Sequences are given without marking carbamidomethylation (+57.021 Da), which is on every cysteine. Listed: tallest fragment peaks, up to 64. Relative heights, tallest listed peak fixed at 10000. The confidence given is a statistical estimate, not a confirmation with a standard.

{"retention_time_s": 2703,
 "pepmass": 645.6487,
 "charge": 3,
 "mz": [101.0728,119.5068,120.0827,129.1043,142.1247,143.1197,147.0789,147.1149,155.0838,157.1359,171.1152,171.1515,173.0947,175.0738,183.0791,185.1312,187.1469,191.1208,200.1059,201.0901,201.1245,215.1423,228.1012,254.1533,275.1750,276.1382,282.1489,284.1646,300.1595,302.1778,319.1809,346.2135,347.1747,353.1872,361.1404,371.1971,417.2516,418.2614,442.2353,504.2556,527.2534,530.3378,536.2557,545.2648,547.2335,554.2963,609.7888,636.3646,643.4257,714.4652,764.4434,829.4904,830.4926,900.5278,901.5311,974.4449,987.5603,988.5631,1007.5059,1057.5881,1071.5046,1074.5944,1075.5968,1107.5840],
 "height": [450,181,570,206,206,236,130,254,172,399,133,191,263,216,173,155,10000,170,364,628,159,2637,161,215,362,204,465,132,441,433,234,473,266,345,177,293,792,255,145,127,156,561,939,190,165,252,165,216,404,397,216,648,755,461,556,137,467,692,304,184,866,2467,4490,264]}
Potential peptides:
  EAVAFGAAFPGAADTM[+15.9949]HQK [90%]
Monoisotopic mass: 1933.8992 Da; Precursor mass error: +12.9 ppm; Backbone bonds with an ion: 8 of 18; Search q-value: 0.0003; Measured neutral mass: 1933.924 Da
Fragment assignments:
y10++: 536.2557
y10+: 1071.5046
b2+: 201.0901
F immonium: 120.0827
b3-H2O+: 282.1489
Q immonium: 101.0728
b3+: 300.1595
y2+: 275.1750
b4-H2O+: 353.1872
y10-CH4SO+: 1007.5059
b4+: 371.1971
a2+: 173.0947
y1+: 147.1149
y1-H2O+: 129.1043
b2-H2O+: 183.0791
y11++: 609.7888
y10-H2O++: 527.2534
y9+: 974.4449
y10-CH4SO++: 504.2556
Apparently also in the isolation window: TISSADALIAAGAK (2+), giving b2+ 215.1423, b3+ 302.1778, y4+ 346.2135, y5+ 417.2516, y6+ 530.3378, y7+ 643.4257, y8+ 714.4652, y9+ 829.4904, y10+ 900.5278, y11+ 987.5603, y12+ 1074.5944

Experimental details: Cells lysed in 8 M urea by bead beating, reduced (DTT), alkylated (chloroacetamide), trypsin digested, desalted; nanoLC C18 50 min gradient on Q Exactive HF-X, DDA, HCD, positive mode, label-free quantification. Conditions of this sample: material: bacterial cells; medium: meat simulation medium; time: exponential growth phase. Digested with trypsin. Instrument used: Q Exactive HF-X. Fragmentation used: HCD.